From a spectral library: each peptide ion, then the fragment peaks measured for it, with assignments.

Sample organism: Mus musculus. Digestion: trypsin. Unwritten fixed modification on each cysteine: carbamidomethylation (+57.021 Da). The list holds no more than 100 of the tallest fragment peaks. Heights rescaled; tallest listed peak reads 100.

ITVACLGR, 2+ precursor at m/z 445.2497
101.07 | 4%
102.06 | 9%
110.07 | 35%
112.09 | 3% <imm R-NH3>
120.08 | 22%
126.06 | 3%
128.11 | 3%
129.10 | 45%
130.09 | 5%
133.04 | 4% <imm C(cam)>
136.08 | 14%
141.10 | 3%
142.12 | 13%
143.12 | 7%
147.11 | 8%
149.04 | 14%
152.11 | 3%
155.12 | 3%
158.09 | 3% <y1-NH3>
167.06 | 11%
169.13 | 4%
171.08 | 4%
171.11 | 6%
173.13 | 65%
175.12 | 14% <y1>
181.06 | 3%
183.11 | 4%
187.11 | 4%
187.14 | 29% <a2>
189.09 | 5%
197.13 | 18% <b2-H2O>
199.07 | 4%
200.14 | 3%
201.12 | 17%
215.14 | 23% <b2>
223.06 | 3%
223.11 | 8%
225.04 | 6%
225.10 | 3%
226.08 | 3%
229.12 | 6%
232.14 | 5% <y2>
233.16 | 4%
235.12 | 2%
240.13 | 3%
259.11 | 3%
261.09 | 3%
269.69 | 6%
285.13 | 4%
288.20 | 3%
296.20 | 7% <b3-H2O>
303.21 | 3%
324.99 | 5%
331.14 | 3% <VAC internal>
337.70 | 3%
339.17 | 3%
341.02 | 26%
343.00 | 4%
345.22 | 6% <y3>
359.03 | 100%
385.17 | 3%
388.22 | 3%
407.74 | 3%
416.30 | 4%
417.22 | 6%
429.09 | 4%
432.20 | 2%
459.27 | 4%
461.27 | 4%
474.90 | 3%
476.27 | 2%
501.25 | 3%
505.26 | 20% <y4>
510.26 | 3%
516.29 | 3%
530.34 | 3%
545.29 | 4%
555.36 | 2%
559.27 | 3% <y5-NH3>
561.32 | 4%
570.34 | 3%
572.30 | 4%
574.31 | 6%
576.29 | 54% <y5>
587.36 | 13%
628.36 | 3%
631.32 | 6%
652.41 | 4%
657.37 | 2%
660.36 | 4%
668.87 | 5%
674.40 | 9%
675.36 | 76% <y6>
694.36 | 3%
775.43 | 4%
776.41 | 42% <y7>
785.33 | 4%
786.39 | 5%
880.46 | 6%
890.47 | 4%
Probability correct: 99%

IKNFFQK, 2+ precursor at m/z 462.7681
101.07 | 6% <imm Q>
102.06 | 10%
104.05 | 4%
110.07 | 17%
112.09 | 2%
113.07 | 2%
115.09 | 2%
116.07 | 2%
117.07 | 6%
120.08 | 37% <imm F>
129.07 | 4%
129.10 | 100% <y1-H2O>
130.05 | 2%
130.09 | 13% <y1-NH3>
136.08 | 17%
143.12 | 4%
147.11 | 19% <y1>
158.09 | 3%
171.11 | 8%
173.13 | 5%
175.12 | 17%
183.15 | 5%
186.09 | 3%
186.12 | 4%
187.11 | 2%
187.14 | 9%
195.09 | 2%
197.13 | 2%
198.12 | 2%
199.18 | 5%
201.12 | 5%
204.13 | 12%
209.14 | 3%
210.03 | 4%
211.14 | 4%
215.14 | 3%
216.13 | 9%
219.15 | 2%
221.13 | 2%
225.16 | 2% <b2-NH3>
226.12 | 2%
227.18 | 2%
231.11 | 2%
233.16 | 6%
234.12 | 4%
239.11 | 5%
240.13 | 4%
242.18 | 3% <b2>
244.13 | 2%
249.67 | 10%
257.16 | 7% <y2-H2O>
258.14 | 7% <y2-NH3>
262.12 | 6%
271.18 | 2%
275.17 | 6% <y2>
276.13 | 5%
283.14 | 3%
288.20 | 6%
302.16 | 4%
335.17 | 13%
345.18 | 2%
392.23 | 2%
397.71 | 6% <y6-NH3²⁺>
401.28 | 5%
406.23 | 12% <y6²⁺>
409.19 | 7% <NFF internal>
421.25 | 3%
422.24 | 10% <y3>
434.24 | 4%
456.75 | 2%
481.31 | 2%
495.23 | 2%
498.34 | 25%
502.19 | 7%
506.29 | 4%
508.28 | 4%
521.28 | 2%
523.76 | 2%
535.29 | 8%
563.29 | 2%
569.30 | 6% <y4>
580.30 | 6%
626.40 | 5%
631.23 | 8%
637.34 | 3%
646.32 | 3%
665.34 | 3%
666.32 | 7% <y5-NH3>
667.32 | 5%
683.35 | 34% <y5>
691.35 | 2%
693.34 | 5%
694.32 | 2%
710.32 | 3%
738.35 | 4%
753.39 | 2%
777.40 | 2%
811.44 | 12% <y6>
817.29 | 9%
860.34 | 2%
Probability correct: 99%

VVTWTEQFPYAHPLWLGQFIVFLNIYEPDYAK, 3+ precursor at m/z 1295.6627
101.07 | 4% <imm Q>
110.07 | 6% <imm H>
120.08 | 7% <imm F>
129.10 | 5% <y1-H2O>
130.06 | 6%
136.08 | 5% <imm Y>
138.05 | 7%
147.11 | 6% <y1>
159.09 | 25% <imm W>
168.06 | 4%
171.15 | 26% <a2>
199.14 | 23% <b2>
200.14 | 4% <y2-H2O>
201.12 | 6% <y2-NH3>
204.09 | 5%
213.09 | 8% <PD internal>
218.15 | 7% <y2>
228.13 | 5% <LN internal>
233.17 | 5% <FI-CO internal>
247.14 | 4% <VF internal>
260.14 | 13% <TW-CO internal>
261.16 | 4% <FI internal>
270.12 | 6% <TW-H2O internal>
282.18 | 13% <b3-H2O>
288.13 | 20% <TW internal>
300.19 | 18% <b3>
333.16 | 6% <GQF internal>
359.16 | 8% <TEQ internal>
360.23 | 5% <FIV internal>
371.17 | 7%
375.20 | 7% <FLN internal>
376.15 | 11% <PDY internal>
381.21 | 18% <y3>
389.18 | 5%
441.23 | 4%
447.19 | 10% <PDYA internal>
458.28 | 5%
468.26 | 10% <b4-H2O>
469.21 | 7%
470.24 | 7%
496.24 | 5% <y4>
500.22 | 5%
545.23 | 4% <WTEQ internal>
569.31 | 5% <b5-H2O>
575.28 | 6% <y5-H2O>
587.32 | 5% <b5>
588.30 | 4%
593.29 | 100% <y5>
599.28 | 4%
616.29 | 4%
617.29 | 4%
646.28 | 6%
680.35 | 4%
698.35 | 7% <b6-H2O>
704.32 | 10% <y6-H2O>
716.36 | 5% <b6>
722.33 | 17% <y6>
745.35 | 4%
775.34 | 4%
793.35 | 4%
826.41 | 6% <b7-H2O>
842.45 | 4%
844.41 | 7% <b7>
865.44 | 6%
874.41 | 4%
885.40 | 32% <y7>
973.47 | 6% <b8-H2O>
974.46 | 6% <b8-NH3>
978.51 | 8%
991.48 | 8% <b8>
998.48 | 12% <y8>
1052.52 | 5%
1112.53 | 27% <y9>
1151.58 | 4%
1163.62 | 5%
1164.60 | 8%
1225.61 | 14% <y10>
1226.61 | 15% <y10 13C>
1283.67 | 4%
1310.67 | 9%
1311.67 | 9%
1372.68 | 19% <y11>
1373.68 | 24% <y11 13C>
1423.75 | 4%
1424.75 | 6%
1448.24 | 7%
1448.74 | 15%
1459.70 | 4% <b12>
1471.75 | 16% <y12>
1472.75 | 17% <y12 13C>
1522.28 | 8%
1523.82 | 5%
1584.84 | 5% <y13>
1585.84 | 8% <y13 13C>
1586.82 | 5%
1650.85 | 4%
1669.87 | 5%
1670.89 | 8%
1732.89 | 4%
1917.96 | 4%
Probability correct: 99%

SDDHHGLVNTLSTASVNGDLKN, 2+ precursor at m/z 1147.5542
110.07 | 16% <imm H>
126.05 | 23%
129.10 | 57%
138.05 | 100%
144.06 | 10%
168.07 | 46%
172.07 | 4% <NG internal>
186.08 | 25%
204.09 | 71%
242.19 | 23% <LK internal>
244.13 | 5% <y2-NH3>
261.16 | 33% <y2>
275.12 | 8% <HH internal>
287.10 | 15% <NGD internal>
302.12 | 7%
366.14 | 20%
374.24 | 23% <y3>
400.18 | 5% <NGDL internal>
427.16 | 14% <a4>
455.15 | 18% <b4>
529.73 | 5%
546.29 | 10% <y5>
564.21 | 27% <a5>
574.20 | 6% <b5-H2O>
586.28 | 5% <b11-H2O²⁺>
592.21 | 28% <b5>
595.28 | 4% <b11²⁺>
631.22 | 6% <b6-H2O>
643.30 | 4% <y6-NH3>
649.23 | 15% <b6>
660.33 | 18% <y6>
716.33 | 4% <b14-NH3²⁺>
734.32 | 8% <a7>
744.31 | 4% <b7-H2O>
759.37 | 12%
759.86 | 10% <b15-NH3²⁺>
760.39 | 4%
762.31 | 27% <b7>
785.41 | 4%
809.39 | 5% <b16-NH3²⁺>
829.40 | 6% <y8-NH3>
833.39 | 4% <a8>
843.37 | 5% <b8-H2O>
846.43 | 14% <y8>
861.39 | 31% <b8>
911.98 | 4% <y18-NH3²⁺>
917.47 | 5% <y9>
920.47 | 5% <y18²⁺>
920.98 | 10% <y18²⁺ 13C>
952.43 | 6% <b19-NH3²⁺>
960.93 | 7% <b19²⁺>
961.44 | 16%
971.98 | 7%
975.43 | 10% <b9>
989.01 | 9% <y19²⁺>
989.51 | 17% <y19²⁺ 13C>
1017.48 | 7% <b20²⁺>
1018.50 | 10% <y10>
1019.53 | 4%
1046.51 | 6% <y20²⁺>
1047.02 | 13% <y20²⁺ 13C>
1059.46 | 4% <b10-NH3>
1073.02 | 5% <b21-NH3²⁺>
1076.50 | 5% <b10>
1081.52 | 5% <b21²⁺>
1082.02 | 16%
1090.55 | 4%
1105.55 | 14% <y11>
1118.62 | 5%
1130.04 | 6%
1130.54 | 13%
1138.55 | 9% <prec-H2O²⁺>
1139.05 | 33% <prec-NH3²⁺>
1140.00 | 13%
1171.56 | 8% <b11-H2O>
1189.57 | 14% <b11>
1190.56 | 11%
1218.65 | 4% <y12>
1219.60 | 4%
1258.57 | 6% <b12-H2O>
1276.59 | 8% <b12>
1342.62 | 4%
1359.64 | 4% <b13-H2O>
1360.61 | 6% <b13-NH3>
1377.64 | 5% <b13>
1431.67 | 6% <b14-NH3>
1433.70 | 12% <y14>
1448.68 | 8% <b14>
1449.67 | 8%
1517.71 | 5% <b15-H2O>
1518.67 | 4% <b15-NH3>
1532.80 | 7% <y15>
1533.79 | 6%
1535.71 | 5% <b15>
1616.75 | 4% <b16-H2O>
1617.75 | 6% <b16-NH3>
1685.88 | 4% <y17-NH3>
1702.88 | 13% <y17>
1920.86 | 9% <b19>
2034.97 | 6%
Probability correct: 99%

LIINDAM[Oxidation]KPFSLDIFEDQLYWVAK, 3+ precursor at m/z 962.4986
120.08 | 20% <imm F>
129.10 | 18% <y1-H2O>
130.09 | 9% <y1-NH3>
136.08 | 5% <imm Y>
147.11 | 14% <y1>
159.09 | 8% <imm W>
183.11 | 4%
199.18 | 100% <a2>
200.14 | 8% <y2-H2O>
201.12 | 8% <y2-NH3>
212.14 | 3%
217.13 | 4% <PF-CO internal>
218.15 | 38% <y2>
227.18 | 84% <b2>
228.13 | 9% <IN internal>
229.12 | 3% <LD internal>
230.08 | 3% <ND internal>
244.09 | 6% <DQ internal>
245.13 | 3% <PF internal>
249.12 | 6% <FE-CO internal>
258.16 | 3%
276.14 | 11% <M[Oxidation]K internal>
277.12 | 11% <FE internal>
301.11 | 7% <NDA internal>
316.15 | 6% <SLD internal>
317.22 | 21% <y3>
332.16 | 5% <PFS internal>
334.10 | 3% <DAM[Oxidation] internal>
340.26 | 8% <b3>
343.16 | 13% <IND internal>
347.17 | 3% <AM[Oxidation]K internal>
350.15 | 8% <YW internal>
355.12 | 4% <EDQ-H2O internal>
357.18 | 8% <DQL internal>
373.13 | 4% <EDQ internal>
392.14 | 5% <FED internal>
414.20 | 5% <INDA internal>
448.15 | 7% <NDAM[Oxidation] internal>
449.22 | 4% <YWV internal>
456.25 | 3% <IIND internal>
460.25 | 4% <KPFS internal>
463.23 | 4%
468.21 | 4%
503.22 | 3%
503.30 | 38% <y4>
527.28 | 5%
542.26 | 3%
560.27 | 12% <PFSLD internal>
561.24 | 7%
569.33 | 5% <b5>
576.25 | 4%
607.29 | 4%
624.80 | 15%
633.29 | 5%
640.36 | 3% <b6>
666.36 | 33% <y5>
673.35 | 5%
678.33 | 4%
681.34 | 3%
688.36 | 7%
689.33 | 7%
705.88 | 3%
706.31 | 3%
720.37 | 3%
737.88 | 14% <b13²⁺>
770.38 | 3% <b7-NH3>
779.45 | 11% <y6>
787.40 | 5% <b7>
796.35 | 3%
801.45 | 4%
820.38 | 4%
835.40 | 9%
836.37 | 3%
861.39 | 5%
890.47 | 6% <y7-NH3>
906.44 | 8%
907.51 | 10% <y7>
915.48 | 5% <b8>
933.45 | 3%
1020.49 | 5%
1021.46 | 7%
1022.53 | 24% <y8>
1050.56 | 4%
1133.56 | 7% <y9-H2O>
1135.51 | 11%
1151.57 | 31% <y9>
1159.59 | 4%
1184.59 | 5%
1248.59 | 17%
1273.61 | 4% <y21²⁺>
1298.15 | 5% <y22-CH4SO²⁺>
1298.64 | 42% <y10>
1330.16 | 6% <y22²⁺>
1361.67 | 4% <b23-NH3²⁺>
1410.73 | 3%
1411.74 | 11% <y11>
1474.76 | 11% <b13>
1526.74 | 10% <y12>
1970.98 | 9% <y16>
1971.96 | 8%
Probability correct: 99%

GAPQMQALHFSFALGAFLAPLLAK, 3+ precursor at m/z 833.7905
101.07 | 13% <a2>
110.07 | 11% <imm H>
115.09 | 15%
120.08 | 53% <imm F>
129.07 | 7% <b2>
129.10 | 13% <y1-H2O>
130.09 | 5% <y1-NH3>
136.08 | 6%
147.11 | 11% <y1>
157.13 | 5%
169.10 | 6% <AP internal>
171.11 | 7% <LG internal>
183.15 | 10% <PL-CO internal>
191.12 | 6% <FA-CO internal>
198.12 | 10% <a3>
211.14 | 19% <PL internal>
218.15 | 17% <y2>
219.11 | 8% <FA internal>
226.12 | 61% <b3>
233.16 | 8%
235.11 | 4% <FS internal>
242.15 | 9% <ALG internal>
243.15 | 5%
260.11 | 5% <QM internal>
276.13 | 10% <GAF internal>
282.18 | 11% <LAP internal>
313.19 | 6% <QAL internal>
322.19 | 6% <ALH internal>
324.23 | 20% <PLL internal>
331.14 | 5% <MQA internal>
331.23 | 18% <y3>
332.20 | 6% <FAL internal>
357.16 | 8% <PQM internal>
361.22 | 5%
367.27 | 8%
389.22 | 8% <FALG internal>
395.26 | 26% <LAPL internal>
403.70 | 15%
432.26 | 5%
460.26 | 8%
466.30 | 7%
477.24 | 12%
485.22 | 17% <b5>
508.35 | 6%
511.75 | 15%
520.75 | 21%
541.37 | 100% <y5>
556.26 | 11% <PQMQA internal>
560.32 | 5%
571.28 | 6%
580.29 | 19%
585.28 | 23%
594.29 | 16%
612.41 | 63% <y6>
615.81 | 7%
620.80 | 7%
621.29 | 10%
629.81 | 35%
649.31 | 7% <b12-H2O²⁺>
655.42 | 5%
658.32 | 15% <b12²⁺>
669.34 | 11% <PQMQAL internal>
670.39 | 6%
672.35 | 5%
679.84 | 5%
685.32 | 7% <b13-NH3²⁺>
686.84 | 6%
693.83 | 11% <b13²⁺>
703.36 | 6%
706.35 | 5%
714.86 | 11%
715.36 | 12%
722.34 | 4%
725.49 | 48% <y7>
750.38 | 11% <b14²⁺>
779.38 | 5% <b8-H2O>
783.47 | 6%
806.39 | 11%
824.41 | 5%
831.41 | 6%
872.56 | 42% <y8>
902.45 | 6%
934.45 | 5% <b9>
943.60 | 16% <y9>
953.47 | 6%
1000.62 | 79% <y10>
1015.53 | 5%
1016.57 | 5%
1022.47 | 5%
1033.49 | 6%
1040.49 | 6%
1081.51 | 5%
1113.70 | 17% <y11>
1168.56 | 7% <b11>
1184.75 | 10%
1186.65 | 4%
1187.57 | 6%
1258.59 | 13%
1386.67 | 16% <b13>
1418.84 | 8% <y14>
Probability correct: 99%